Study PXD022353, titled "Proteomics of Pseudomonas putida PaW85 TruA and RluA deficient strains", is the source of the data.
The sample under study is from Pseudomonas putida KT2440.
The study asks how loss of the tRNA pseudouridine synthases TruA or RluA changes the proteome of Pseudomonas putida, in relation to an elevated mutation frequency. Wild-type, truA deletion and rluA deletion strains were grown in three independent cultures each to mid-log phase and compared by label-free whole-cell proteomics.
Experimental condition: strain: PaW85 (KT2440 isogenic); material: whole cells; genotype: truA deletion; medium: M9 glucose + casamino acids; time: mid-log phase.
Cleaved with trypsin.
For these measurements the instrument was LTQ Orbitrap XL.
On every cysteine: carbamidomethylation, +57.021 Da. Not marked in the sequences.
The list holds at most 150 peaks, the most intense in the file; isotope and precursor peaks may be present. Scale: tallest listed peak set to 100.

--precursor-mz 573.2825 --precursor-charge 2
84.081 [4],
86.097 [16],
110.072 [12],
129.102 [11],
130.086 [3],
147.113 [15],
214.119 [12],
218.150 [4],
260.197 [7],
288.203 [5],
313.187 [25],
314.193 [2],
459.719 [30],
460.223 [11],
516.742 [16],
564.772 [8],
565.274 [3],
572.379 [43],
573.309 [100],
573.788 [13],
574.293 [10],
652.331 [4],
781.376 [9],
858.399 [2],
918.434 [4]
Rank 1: INHETEGFAK
Assignment confidence: 99%
Mods: none | Precursor mass error: -0.7 ppm | Matched intensity: 41% | Backbone bonds with an ion: 6 of 9 | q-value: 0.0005
Fragment matches: 84.08 = immonium K-17, 86.10 = immonium L/I, 110.07 = immonium H, 129.10 = y(1)-18, 130.09 = y(1)-17, 147.11 = y(1), 218.15 = y(2), 459.72 = y(8)^2+, 460.22 = y(8)^2+ iso1, 516.74 = y(9)^2+, 564.77 = precursor-17^2+, 565.27 = precursor-17^2+ iso1, 652.33 = y(6), 781.38 = y(7), 918.43 = y(8)